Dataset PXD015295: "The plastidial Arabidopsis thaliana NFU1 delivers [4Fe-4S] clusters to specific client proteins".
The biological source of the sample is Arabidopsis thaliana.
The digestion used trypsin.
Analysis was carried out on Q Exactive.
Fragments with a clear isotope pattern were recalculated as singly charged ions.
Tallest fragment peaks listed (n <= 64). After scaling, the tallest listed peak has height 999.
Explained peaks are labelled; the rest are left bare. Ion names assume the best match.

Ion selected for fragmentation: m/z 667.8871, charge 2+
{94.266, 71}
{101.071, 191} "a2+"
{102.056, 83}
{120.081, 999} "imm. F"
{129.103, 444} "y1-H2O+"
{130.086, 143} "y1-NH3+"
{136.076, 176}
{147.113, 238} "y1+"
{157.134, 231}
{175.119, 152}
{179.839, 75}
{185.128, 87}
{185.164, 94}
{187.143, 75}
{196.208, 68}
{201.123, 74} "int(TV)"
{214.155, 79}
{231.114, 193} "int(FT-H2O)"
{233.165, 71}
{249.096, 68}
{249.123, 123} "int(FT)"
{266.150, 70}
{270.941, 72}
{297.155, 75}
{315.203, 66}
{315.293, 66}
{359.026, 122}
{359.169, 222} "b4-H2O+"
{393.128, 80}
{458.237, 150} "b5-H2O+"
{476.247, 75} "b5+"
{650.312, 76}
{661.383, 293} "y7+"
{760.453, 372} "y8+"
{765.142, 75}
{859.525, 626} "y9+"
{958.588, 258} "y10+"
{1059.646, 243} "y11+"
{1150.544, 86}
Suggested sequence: GAFTVVVSGGSLIK
Chance of being right: 0.90
Molecular formula: C61H103N15O18 | Precursor mass error: -0.7 ppm | Explained intensity: 69% | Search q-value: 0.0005 | Measured neutral mass: 1333.760 Da | Residues the ladder does not order: G1-F3, S8-I13